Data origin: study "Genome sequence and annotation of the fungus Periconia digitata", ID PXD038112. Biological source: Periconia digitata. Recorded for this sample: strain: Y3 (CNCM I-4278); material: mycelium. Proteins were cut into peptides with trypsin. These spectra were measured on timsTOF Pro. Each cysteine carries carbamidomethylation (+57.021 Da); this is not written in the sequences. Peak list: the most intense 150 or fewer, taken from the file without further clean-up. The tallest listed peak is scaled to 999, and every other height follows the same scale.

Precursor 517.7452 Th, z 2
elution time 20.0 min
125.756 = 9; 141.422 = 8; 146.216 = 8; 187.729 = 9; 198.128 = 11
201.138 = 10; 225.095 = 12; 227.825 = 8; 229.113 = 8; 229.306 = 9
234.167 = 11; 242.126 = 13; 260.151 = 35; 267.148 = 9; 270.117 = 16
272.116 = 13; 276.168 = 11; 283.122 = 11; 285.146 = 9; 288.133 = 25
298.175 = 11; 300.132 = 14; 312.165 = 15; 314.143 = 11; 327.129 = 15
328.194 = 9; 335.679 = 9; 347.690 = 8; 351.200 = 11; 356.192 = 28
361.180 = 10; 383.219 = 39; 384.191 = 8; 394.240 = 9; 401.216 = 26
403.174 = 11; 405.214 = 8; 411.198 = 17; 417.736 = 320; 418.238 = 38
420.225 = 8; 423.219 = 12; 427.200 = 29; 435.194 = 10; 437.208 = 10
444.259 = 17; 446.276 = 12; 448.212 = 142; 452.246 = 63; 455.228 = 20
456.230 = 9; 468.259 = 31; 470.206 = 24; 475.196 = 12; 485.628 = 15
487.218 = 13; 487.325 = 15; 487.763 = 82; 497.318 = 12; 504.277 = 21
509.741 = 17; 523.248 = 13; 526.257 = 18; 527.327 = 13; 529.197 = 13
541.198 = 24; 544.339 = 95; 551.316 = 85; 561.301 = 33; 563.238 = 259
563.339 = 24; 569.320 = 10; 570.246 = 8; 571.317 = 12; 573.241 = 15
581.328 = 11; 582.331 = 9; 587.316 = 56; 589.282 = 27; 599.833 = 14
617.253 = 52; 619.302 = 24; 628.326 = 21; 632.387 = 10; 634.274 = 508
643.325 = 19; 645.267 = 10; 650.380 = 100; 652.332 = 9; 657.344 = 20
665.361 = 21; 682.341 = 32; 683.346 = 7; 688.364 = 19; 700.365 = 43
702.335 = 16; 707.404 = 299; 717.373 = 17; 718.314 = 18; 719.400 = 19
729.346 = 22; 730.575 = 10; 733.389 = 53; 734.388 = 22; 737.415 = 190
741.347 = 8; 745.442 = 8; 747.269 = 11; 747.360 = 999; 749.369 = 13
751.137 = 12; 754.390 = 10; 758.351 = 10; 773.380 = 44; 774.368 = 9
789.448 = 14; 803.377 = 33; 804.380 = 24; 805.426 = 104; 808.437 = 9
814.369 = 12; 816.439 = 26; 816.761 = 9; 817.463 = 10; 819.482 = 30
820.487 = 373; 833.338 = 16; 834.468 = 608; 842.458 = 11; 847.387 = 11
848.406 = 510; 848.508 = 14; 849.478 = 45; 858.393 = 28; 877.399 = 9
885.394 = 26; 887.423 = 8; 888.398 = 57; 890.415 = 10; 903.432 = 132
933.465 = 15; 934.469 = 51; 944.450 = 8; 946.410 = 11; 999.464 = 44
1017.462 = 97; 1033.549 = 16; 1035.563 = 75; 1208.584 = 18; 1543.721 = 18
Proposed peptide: WTLADSADR (confidence 0.99)
Modifications: none; Monoisotopic mass: 1033.4829 Da; Precursor mass error: -6.8 ppm; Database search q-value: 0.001; Measured neutral mass: 1033.476 Da; Termini: one end was not made by the enzyme; Stretches of unproven order: A7-R9
Peaks accounted for: 747.36 y7, 848.41 y8, 634.27 y6, 563.24 y5, 448.21 y4, 617.25 y6-NH3, 401.22 b3, 288.13 b2, 729.35 y7-H2O, 361.18 y3